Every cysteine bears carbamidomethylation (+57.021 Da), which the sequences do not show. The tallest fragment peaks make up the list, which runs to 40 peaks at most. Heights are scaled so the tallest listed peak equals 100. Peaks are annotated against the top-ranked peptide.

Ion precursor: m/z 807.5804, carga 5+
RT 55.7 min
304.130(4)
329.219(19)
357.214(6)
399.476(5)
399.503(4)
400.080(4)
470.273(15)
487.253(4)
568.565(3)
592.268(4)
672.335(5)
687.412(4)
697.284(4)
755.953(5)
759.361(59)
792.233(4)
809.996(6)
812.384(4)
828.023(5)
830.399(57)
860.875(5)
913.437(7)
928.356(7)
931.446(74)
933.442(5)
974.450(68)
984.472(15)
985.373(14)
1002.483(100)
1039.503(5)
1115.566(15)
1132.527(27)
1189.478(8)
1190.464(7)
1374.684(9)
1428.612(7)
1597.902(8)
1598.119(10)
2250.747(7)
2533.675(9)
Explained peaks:
y4 470.273
y6 +SD 672.335
y7 +S 759.361
y8 +A 830.399
y9 +T 931.446
y10 +A 1002.483
y11 +L 1115.566
y14 +GTT 1374.684
b4 357.214
y8-H2O 812.384
y9-H2O 913.437
y10-H2O 984.472
a4 329.219
Best candidate: VSGIQTIDTNHEDMIHDAQLDYYGTTLATASSDHSVK (0.90)
Modified residues: none; Calculated monoisotopic mass: 4032.8647 Da; Explained intensity: 61%; Bond coverage: 9 of 36; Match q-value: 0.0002; From protein: Protein SEC13 homolog (A0A5K4F2P8); Taxon: Schistosoma mansoni; Order taken from the database: V1-I4, Q5-Y23, G24-T26, S32-D33, H34-K37
Likely co-fragmented peptide: DHSASGNCVGFGVSAPDAVCWAR/3 at m/z 807.36, with y4 592.268, b9 928.356, y8 974.450, b10 985.373, y10 1132.527

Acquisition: Source organism: Schistosoma mansoni. Proteolysis: trypsin.